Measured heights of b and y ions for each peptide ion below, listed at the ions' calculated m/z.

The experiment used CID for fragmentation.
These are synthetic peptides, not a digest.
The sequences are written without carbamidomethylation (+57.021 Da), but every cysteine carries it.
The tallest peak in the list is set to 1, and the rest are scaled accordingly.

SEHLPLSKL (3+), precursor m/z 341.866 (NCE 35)
279.186  1.00 = y5^2; 335.729  0.82 = y6^2; 347.229  0.39 = y3; 460.313  0.38 = y4; 467.225  0.38 = b4;
282.642  0.31 = b5^2; 354.141  0.28 = b3; 404.258  0.27 = y7^2; 557.366  0.23 = y5; 468.779  0.22 = y8^2;
564.278  0.22 = b5; 234.116  0.12 = b4^2; 217.082  0.07 = b2; 446.748  0.07 = b8^2; 132.102  0.06 = y1;
260.197  0.05 = y2; 174.118  0.01 = y3^2; 677.362  0.01 = b6

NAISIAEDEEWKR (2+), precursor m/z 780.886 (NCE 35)
1062.485  1.00 = y8; 1262.601  0.76 = y10; 688.346  0.41 = y11^2; 631.804  0.39 = y10^2; 991.448  0.38 = y7;
747.378  0.35 = y5; 862.405  0.28 = y6; 1175.569  0.25 = y9; 299.171  0.17 = b3; 489.293  0.13 = y3;
618.336  0.12 = y4; 588.288  0.08 = y9^2; 386.203  0.07 = b4; 814.394  0.07 = b8; 1375.685  0.07 = y11;
723.865  0.06 = y12^2; 570.325  0.05 = b6; 1072.479  0.05 = b10; 499.287  0.04 = b5; 699.367  0.04 = b7;
1386.654  0.04 = b12; 531.746  0.03 = y8^2; 943.437  0.03 = b9; 1258.559  0.03 = b11; 303.214  0.02 = y2;
496.228  0.02 = y7^2; 693.830  0.02 = b12^2

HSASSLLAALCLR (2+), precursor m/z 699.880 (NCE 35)
1174.661  1.00 = y11; 288.203  0.83 = y2; 1111.556  0.80 = b11; 816.476  0.61 = y7; 632.355  0.57 = y5;
703.392  0.42 = y6; 1103.624  0.39 = y10; 1261.693  0.39 = y12; 448.234  0.33 = y3; 767.405  0.33 = b8;
1224.641  0.32 = b12; 561.318  0.30 = y4; 583.283  0.30 = b6; 1016.592  0.28 = y9; 929.560  0.25 = y8;
225.098  0.24 = b2; 951.526  0.24 = b10; 838.442  0.20 = b9; 556.282  0.18 = b11^2; 470.199  0.08 = b5;
296.135  0.07 = b3; 383.167  0.07 = b4; 612.824  0.07 = b12^2; 384.206  0.05 = b8^2; 552.316  0.04 = y10^2;
587.834  0.04 = y11^2; 476.267  0.03 = b10^2; 508.800  0.03 = y9^2; 631.350  0.03 = y12^2; 348.687  0.01 = b7^2;
352.200  0.01 = y6^2; 465.284  0.01 = y8^2

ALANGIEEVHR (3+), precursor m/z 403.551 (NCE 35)
512.762  1.00 = y9^2; 185.128  0.10 = b2; 477.244  0.07 = y8^2; 569.304  0.04 = y10^2; 420.222  0.02 = y7^2

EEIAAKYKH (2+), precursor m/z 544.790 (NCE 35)
933.504  1.00 = b8; 514.251  0.49 = b5; 717.404  0.26 = y6; 646.367  0.23 = y5; 415.748  0.21 = y7^2;
575.330  0.17 = y4; 805.409  0.17 = b7; 156.077  0.16 = y1; 467.256  0.16 = b8^2; 480.269  0.13 = y8^2;
830.488  0.12 = y7; 443.214  0.10 = b4; 447.235  0.10 = y3; 259.092  0.09 = b2; 642.346  0.08 = b6;
959.531  0.06 = y8; 372.177  0.03 = b3; 284.172  0.02 = y2; 359.206  0.02 = y6^2; 403.208  0.02 = b7^2;
323.687  0.01 = y5^2

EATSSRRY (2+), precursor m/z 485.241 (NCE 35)
476.199  1.00 = b5; 420.720  0.43 = y7^2; 394.704  0.29 = b7^2; 385.201  0.07 = y6^2; 632.300  0.04 = b6;
334.677  0.02 = y5^2; 389.167  0.02 = b4; 338.182  0.01 = y2

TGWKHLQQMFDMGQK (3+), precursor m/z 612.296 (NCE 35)
686.827  1.00 = b11^2; 463.233  0.72 = y4; 725.329  0.57 = y6; 555.779  0.43 = b9^2; 838.905  0.42 = y13^2;
578.260  0.41 = y5; 856.369  0.35 = y7; 490.259  0.32 = b8^2; 426.230  0.31 = b7^2; 984.428  0.30 = y8;
844.887  0.27 = b14^2; 723.394  0.20 = b6; 681.818  0.17 = y11^2; 745.866  0.16 = y12^2; 556.747  0.13 = y9^2;
473.251  0.10 = b4; 851.452  0.10 = b7; 332.193  0.07 = y3; 345.156  0.07 = b3; 752.347  0.07 = b12^2;
867.416  0.07 = y14^2; 629.313  0.06 = b10^2; 492.717  0.05 = y8^2; 780.858  0.05 = b13^2; 979.511  0.05 = b8;
362.200  0.03 = b6^2; 428.688  0.03 = y7^2; 1112.486  0.03 = y9; 363.168  0.02 = y6^2

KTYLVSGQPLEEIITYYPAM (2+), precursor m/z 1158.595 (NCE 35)
1999.042  1.00 = b17; 1835.979  0.75 = b16; 481.212  0.65 = y4; 1571.868  0.62 = b14; 877.478  0.59 = b8;
1000.025  0.58 = b17^2; 605.366  0.28 = b5; 1458.784  0.28 = b13; 1672.916  0.24 = b15; 918.493  0.21 = b16^2;
1084.070  0.21 = b19^2; 1439.713  0.19 = y12; 745.323  0.15 = y6; 1216.657  0.13 = b11; 1345.700  0.13 = b12;
858.407  0.12 = y7; 1087.615  0.10 = b10; 1048.551  0.09 = b18^2; 836.961  0.08 = b15^2; 506.297  0.07 = b4;
692.398  0.07 = b6; 749.419  0.07 = b7; 1100.533  0.07 = y9; 644.275  0.06 = y5; 1711.825  0.05 = y15;
971.491  0.04 = y8; 974.531  0.04 = b9; 786.438  0.03 = b14^2; 1229.576  0.03 = y10; 1624.793  0.03 = y14;
393.213  0.02 = b3; 729.896  0.02 = b13^2; 1342.660  0.02 = y11; 1810.893  0.02 = y16; 1567.771  0.01 = y13;
1923.977  0.01 = y17